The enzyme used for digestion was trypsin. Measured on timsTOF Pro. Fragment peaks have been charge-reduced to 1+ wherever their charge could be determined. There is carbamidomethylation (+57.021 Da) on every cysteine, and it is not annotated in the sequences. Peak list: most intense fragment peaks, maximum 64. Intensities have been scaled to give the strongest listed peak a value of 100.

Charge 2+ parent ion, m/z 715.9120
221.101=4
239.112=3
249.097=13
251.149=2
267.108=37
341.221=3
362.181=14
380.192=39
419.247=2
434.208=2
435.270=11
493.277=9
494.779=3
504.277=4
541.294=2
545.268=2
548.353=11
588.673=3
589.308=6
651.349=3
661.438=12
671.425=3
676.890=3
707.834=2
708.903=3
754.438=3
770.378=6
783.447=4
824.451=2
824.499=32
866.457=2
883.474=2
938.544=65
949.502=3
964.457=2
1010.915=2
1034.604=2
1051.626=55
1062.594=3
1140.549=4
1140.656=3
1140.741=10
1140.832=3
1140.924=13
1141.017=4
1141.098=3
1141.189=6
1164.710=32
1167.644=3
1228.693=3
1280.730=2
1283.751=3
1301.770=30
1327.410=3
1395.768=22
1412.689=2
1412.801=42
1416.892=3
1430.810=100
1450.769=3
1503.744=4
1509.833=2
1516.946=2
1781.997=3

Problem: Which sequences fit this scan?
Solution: {"EHLINYIIFLR": "99%"}

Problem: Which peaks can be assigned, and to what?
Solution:
239.112 → a2
249.097 → b2-H2O
251.149 → int(HL)
267.108 → b2
362.181 → b3-H2O
380.192 → b3
435.270 → y3
493.277 → b4
504.277 → int(LINY)
548.353 → y4
589.308 → b5-H2O
661.438 → y5
770.378 → b6
824.499 → y6
938.544 → y7
1034.604 → y8-NH3
1051.626 → y8
1164.710 → y9
1301.770 → y10
1430.810 → precursor

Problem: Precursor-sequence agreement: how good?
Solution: Calculated m/z: 715.9114; error: +0.9 ppm.